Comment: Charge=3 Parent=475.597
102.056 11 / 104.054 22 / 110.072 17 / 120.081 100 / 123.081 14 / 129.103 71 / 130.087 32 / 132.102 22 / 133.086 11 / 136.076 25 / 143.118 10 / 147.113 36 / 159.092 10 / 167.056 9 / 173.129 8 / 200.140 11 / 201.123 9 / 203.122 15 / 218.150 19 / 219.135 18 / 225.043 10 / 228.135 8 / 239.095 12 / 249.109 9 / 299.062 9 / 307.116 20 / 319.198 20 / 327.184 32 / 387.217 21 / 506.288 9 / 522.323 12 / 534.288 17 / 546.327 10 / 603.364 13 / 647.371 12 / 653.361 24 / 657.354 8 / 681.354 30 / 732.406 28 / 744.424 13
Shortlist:
#1 MVRFFPTNLTAK: 99%
Theoretical neutral mass: 1423.7646 Da | Explained intensity: 61% | Bonds covered: 8 of 11 | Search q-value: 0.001 | From protein: LemA family protein (NITMOv2_4640, A0A0K2GJ93) | Position in protein: 161-172 | Residues whose order the peaks leave open: M1-R3, N8-L9
Fragment matches: 120.081 (F immonium), 129.103 (y1-18), 147.113 (y1), 130.087 (y1-17), 681.354 (b5), 653.361 (a5), 104.054 (M immonium), 387.217 (b3), 319.198 (y3), 218.150 (y2), 534.288 (b4), 203.122 (a2), 744.424 (y7), 647.371 (y6), 200.140 (y2-18), 546.327 (y5), 506.288 (a4), 201.123 (y2-17), 228.135 (internal NL)

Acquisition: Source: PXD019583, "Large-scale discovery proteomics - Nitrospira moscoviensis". The biological material was derived from Nitrospira moscoviensis. Sample conditions: strain: M-1; genome: NZ_CP011801.1; material: cells; medium: NOB mineral salts medium with nitrite; setting: membrane bioreactor, steady state; extract: membrane protein fraction (DDM solubilised). Proteins were subjected to digestion with trypsin. Source instrument: Q Exactive.